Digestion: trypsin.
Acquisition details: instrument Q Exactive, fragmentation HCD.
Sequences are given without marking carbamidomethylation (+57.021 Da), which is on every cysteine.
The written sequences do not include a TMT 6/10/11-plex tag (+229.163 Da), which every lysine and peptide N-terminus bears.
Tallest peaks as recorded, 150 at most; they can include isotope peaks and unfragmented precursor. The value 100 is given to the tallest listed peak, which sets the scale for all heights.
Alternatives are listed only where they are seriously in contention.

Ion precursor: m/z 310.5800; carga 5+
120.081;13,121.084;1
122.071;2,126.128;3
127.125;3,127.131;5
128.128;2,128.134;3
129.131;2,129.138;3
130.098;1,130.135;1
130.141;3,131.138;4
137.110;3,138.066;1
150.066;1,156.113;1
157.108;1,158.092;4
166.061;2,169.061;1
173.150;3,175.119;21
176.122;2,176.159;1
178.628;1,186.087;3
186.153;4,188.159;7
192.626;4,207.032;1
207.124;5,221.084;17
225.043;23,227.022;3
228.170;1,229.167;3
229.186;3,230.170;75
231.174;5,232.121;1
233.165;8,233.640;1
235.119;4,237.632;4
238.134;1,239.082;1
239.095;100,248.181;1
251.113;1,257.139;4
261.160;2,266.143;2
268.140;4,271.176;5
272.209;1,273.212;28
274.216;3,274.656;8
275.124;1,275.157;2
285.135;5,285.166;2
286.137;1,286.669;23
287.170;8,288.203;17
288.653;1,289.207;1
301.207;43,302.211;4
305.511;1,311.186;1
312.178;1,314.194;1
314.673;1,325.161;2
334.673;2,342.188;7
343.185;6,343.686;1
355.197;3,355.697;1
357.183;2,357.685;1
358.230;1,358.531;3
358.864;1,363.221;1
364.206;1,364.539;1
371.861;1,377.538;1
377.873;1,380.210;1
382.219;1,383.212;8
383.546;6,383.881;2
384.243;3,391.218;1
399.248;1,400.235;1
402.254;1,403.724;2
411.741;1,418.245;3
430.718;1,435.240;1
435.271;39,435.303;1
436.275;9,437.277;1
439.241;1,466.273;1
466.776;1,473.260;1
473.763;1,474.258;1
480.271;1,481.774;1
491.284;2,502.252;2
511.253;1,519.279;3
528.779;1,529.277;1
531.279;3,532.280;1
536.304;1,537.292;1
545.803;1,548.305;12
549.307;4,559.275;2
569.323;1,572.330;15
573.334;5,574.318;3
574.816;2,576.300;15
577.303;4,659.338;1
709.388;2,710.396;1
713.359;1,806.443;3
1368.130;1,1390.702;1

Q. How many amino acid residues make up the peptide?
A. A total of 11 residues.

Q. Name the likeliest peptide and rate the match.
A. ATGQRPHHFLR
Confidence: high, 99%
Alternatives: n/a

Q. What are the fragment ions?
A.
- immonium F, 120.081
- immonium F 13C, 121.084
- reporter ion, 126.128
- reporter ion, 127.125
- reporter ion, 127.131
- reporter ion, 128.128
- reporter ion, 128.134
- reporter ion, 129.131
- reporter ion, 129.138
- reporter ion, 130.135
- reporter ion, 130.141
- reporter ion, 131.138
- y1-H2O, 157.108
- y1-NH3, 158.092
- y1, 175.119
- y1 13C, 176.122
- cleaved tag, 230.170
- cleaved tag 13C, 231.174
- y2-NH3, 271.176
- a1, 273.212
- a1 13C, 274.216
- y4^2, 286.669
- y4^2 13C, 287.170
- y2, 288.203
- y2 13C, 289.207
- b1, 301.207
- b1 13C, 302.211
- internal GQR, 342.188
- y5^2, 355.197
- y5^2 13C, 355.697
- y8^3, 364.206
- y8^3 13C, 364.539
- internal QRP, 382.219
- y9^3, 383.212
- y9^3 13C, 383.546
- y9^3 13C2, 383.881
- b2-H2O, 384.243
- internal RPH, 391.218
- b2, 402.254
- y6^2, 403.724
- b6-H2O^2, 411.741
- y3-NH3, 418.245
- y3, 435.271
- y3 13C, 436.275
- y3 13C2, 437.277
- internal GQRP, 439.241
- y7-NH3^2, 473.260
- y7-NH3^2 13C, 473.763
- b7-H2O^2, 480.271
- y7^2, 481.774
- internal QRPH, 519.279
- y8-NH3^2, 537.292
- y8^2, 545.803
- b4-H2O, 569.323
- y4, 572.330
- y4 13C, 573.334
- y9^2, 574.318
- y9^2 13C, 574.816
- y5, 709.388
- y5 13C, 710.396
- y6, 806.443

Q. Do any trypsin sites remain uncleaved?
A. Count: 0.

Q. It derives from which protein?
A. Tryptophan--tRNA ligase, cytoplasmic (WARS1, P23381), residues 123 to 133.